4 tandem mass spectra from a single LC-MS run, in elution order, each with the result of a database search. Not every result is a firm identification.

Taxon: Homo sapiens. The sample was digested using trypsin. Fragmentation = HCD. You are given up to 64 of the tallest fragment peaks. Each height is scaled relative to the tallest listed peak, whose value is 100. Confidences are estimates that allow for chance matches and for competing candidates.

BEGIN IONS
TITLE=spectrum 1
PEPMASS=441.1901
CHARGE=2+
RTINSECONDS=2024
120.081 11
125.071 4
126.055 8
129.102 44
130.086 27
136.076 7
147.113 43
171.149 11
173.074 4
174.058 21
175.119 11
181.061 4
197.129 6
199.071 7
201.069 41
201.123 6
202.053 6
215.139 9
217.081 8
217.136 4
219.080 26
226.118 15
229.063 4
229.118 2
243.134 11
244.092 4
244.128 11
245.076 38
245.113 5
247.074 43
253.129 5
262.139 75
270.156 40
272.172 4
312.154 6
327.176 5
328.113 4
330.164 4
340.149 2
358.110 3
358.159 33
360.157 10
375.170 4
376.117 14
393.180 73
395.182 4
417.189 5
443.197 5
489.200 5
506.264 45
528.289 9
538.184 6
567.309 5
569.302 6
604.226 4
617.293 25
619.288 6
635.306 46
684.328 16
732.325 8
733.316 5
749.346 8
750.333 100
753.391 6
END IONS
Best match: MN(deam)EIMDK
Assignment confidence: confident
Chemical formula: C35H60N8O14S2
Calculated mass: 880.3670 Da
Bond coverage: 6 of 6
Source protein: BRCA2 and CDKN1A-interacting protein (BCCIP, Q9P287)
Protein's organism: Homo sapiens
Marked peaks:
y6	750.333
y2	262.139
y3	393.180
y5	635.306
y4	506.264
y1-H2O	129.102
y1	147.113
b2	247.074
internal N(deam)E	245.076
internal N(deam)EI	358.159
y1-NH3	130.086
a2	219.080
y5-H2O	617.293
b3	376.117
y2-H2O	244.128
internal EI	243.134
internal IMD	360.157
internal EI-CO	215.139
internal N(deam)E-CO	217.081
y6-H2O	732.325
b4	489.200
y2-NH3	245.113
y3-H2O	375.170
b2-H2O	229.063
b3-H2O	358.110
internal N(deam)EI-H2O	340.149

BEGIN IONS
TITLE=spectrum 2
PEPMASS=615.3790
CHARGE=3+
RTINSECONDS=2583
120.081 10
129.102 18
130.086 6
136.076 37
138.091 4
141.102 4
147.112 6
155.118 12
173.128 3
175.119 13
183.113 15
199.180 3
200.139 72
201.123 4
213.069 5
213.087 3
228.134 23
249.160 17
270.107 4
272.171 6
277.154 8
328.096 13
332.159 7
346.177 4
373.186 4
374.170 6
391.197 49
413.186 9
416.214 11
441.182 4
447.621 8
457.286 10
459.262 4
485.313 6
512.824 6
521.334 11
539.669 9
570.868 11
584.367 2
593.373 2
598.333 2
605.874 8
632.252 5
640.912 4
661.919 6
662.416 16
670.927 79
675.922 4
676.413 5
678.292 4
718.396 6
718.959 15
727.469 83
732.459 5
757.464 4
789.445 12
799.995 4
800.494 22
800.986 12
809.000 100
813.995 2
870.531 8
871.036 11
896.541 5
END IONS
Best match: NLYIISVKGIKGRLNR
Assignment confidence: probable
Chemical formula: C83H146N26O21
Calculated mass: 1843.1156 Da
Bond coverage: 7 of 15
Source protein: Large ribosomal subunit protein uL14 (RPL23, P62829)
Protein's organism: Homo sapiens
Marked peaks:
y14 2+	809.000
y13 2+	727.469
y12 2+	670.927
a2	200.139
b3	391.197
immonium Y	136.076
b2	228.134
y14-NH3 2+	800.494
internal LY-CO	249.160
y12-NH3 2+	662.416
internal IS-H2O	183.113
y13-NH3 2+	718.959
y1	175.119
y9 2+	521.334
y10 2+	570.868
y8 2+	457.286
y14 3+	539.669
internal LY	277.154
y11-NH3 2+	605.874
b3-NH3	374.170
y12-H2O 2+	661.919
y13 3+	485.313
y9-NH3 2+	512.824
y8-NH3	896.541
internal IS	201.123
b3-H2O	373.186
y14-H2O 2+	799.995
internal IS-CO	173.128

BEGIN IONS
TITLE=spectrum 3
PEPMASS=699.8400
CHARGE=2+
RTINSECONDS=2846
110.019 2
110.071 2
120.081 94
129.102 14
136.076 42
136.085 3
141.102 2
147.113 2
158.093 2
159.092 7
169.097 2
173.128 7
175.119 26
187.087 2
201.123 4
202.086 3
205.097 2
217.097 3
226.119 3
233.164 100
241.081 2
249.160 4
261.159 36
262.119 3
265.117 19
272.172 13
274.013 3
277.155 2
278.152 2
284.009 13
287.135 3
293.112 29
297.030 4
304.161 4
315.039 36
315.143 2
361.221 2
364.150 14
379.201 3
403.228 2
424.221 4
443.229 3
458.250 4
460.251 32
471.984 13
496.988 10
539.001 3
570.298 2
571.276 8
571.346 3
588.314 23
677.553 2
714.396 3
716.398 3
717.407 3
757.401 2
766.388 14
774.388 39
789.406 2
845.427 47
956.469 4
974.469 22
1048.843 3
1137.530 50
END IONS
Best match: FIYEAWQGVER selected as M+1
Assignment confidence: probable
Chemical formula: C66H92N16O18
Calculated mass: 1396.6776 Da
Bond coverage: 9 of 10
Source protein: Mapk-regulated corepressor-interacting protein 1 (MCRIP1, C9JLW8)
Protein's organism: Homo sapiens
Marked peaks:
a2	233.164
immonium F	120.081
y9	1137.530
y7	845.427
immonium Y	136.076
y6	774.388
b2	261.159
y4	460.251
internal YE	293.112
y1	175.119
y5	588.314
y8	974.469
internal YE-CO	265.117
internal YEA	364.150
immonium W	159.092
internal IY-CO	249.160
y2	304.161
b3	424.221
y2-NH3	287.135
y5-H2O	570.298
y3	403.228
internal WQ	315.143
internal IY	277.155
y1-NH3	158.093

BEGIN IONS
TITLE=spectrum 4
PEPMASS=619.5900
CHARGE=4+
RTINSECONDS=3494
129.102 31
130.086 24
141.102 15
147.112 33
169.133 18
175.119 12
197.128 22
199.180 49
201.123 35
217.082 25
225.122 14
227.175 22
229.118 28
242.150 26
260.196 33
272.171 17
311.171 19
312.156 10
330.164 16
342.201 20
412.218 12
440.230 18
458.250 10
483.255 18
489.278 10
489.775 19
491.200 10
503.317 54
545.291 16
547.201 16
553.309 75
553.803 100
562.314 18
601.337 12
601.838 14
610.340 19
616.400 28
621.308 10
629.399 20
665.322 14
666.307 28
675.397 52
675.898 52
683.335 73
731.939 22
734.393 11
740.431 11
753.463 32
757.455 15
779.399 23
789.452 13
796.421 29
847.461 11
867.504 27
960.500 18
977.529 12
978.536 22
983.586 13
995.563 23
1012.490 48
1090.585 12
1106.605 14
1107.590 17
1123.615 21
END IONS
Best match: APVNTAELTDLLIQQNHIGSVIK selected as M+1
Assignment confidence: likely
Could also be: APVN(deam)TAELTDLLIQQNHIGSVIK (unlikely)
Source protein: BRCA2 and CDKN1A-interacting protein (BCCIP, Q9P287)
Protein's organism: Homo sapiens
Marked peaks (best match):
y10-NH3 2+	553.803
y10-H2O 2+	553.309
b7	683.335
y5	503.317
y12 2+ isotope	675.898
y12 2+	675.397
internal LL-CO	199.180
b10	1012.490
internal DL-CO	201.123
y1	147.112
y2	260.196
y7	753.463
y1-H2O	129.102
b8	796.421
y6	616.400
internal DL	229.118
b7-NH3	666.307
y8	867.504
internal IQ	242.150
internal TD	217.082
y1-NH3	130.086
b8-NH3	779.399
y9	995.563
y9-NH3	978.536
internal LL	227.175
internal PV	197.128
y13 2+	731.939
y10	1123.615
internal DLL	342.201
internal PVN	311.171
y11-NH3 2+	610.340
y9-NH3 2+	489.775
b5	483.255
internal PV-CO	169.133
y10 2+	562.314
internal LTD	330.164
a2	141.102
b7-H2O	665.322
y14 2+	789.452
b18-H2O 2+	977.529
internal PVNT	412.218
internal LTD-H2O	312.156
y9-H2O 2+	489.278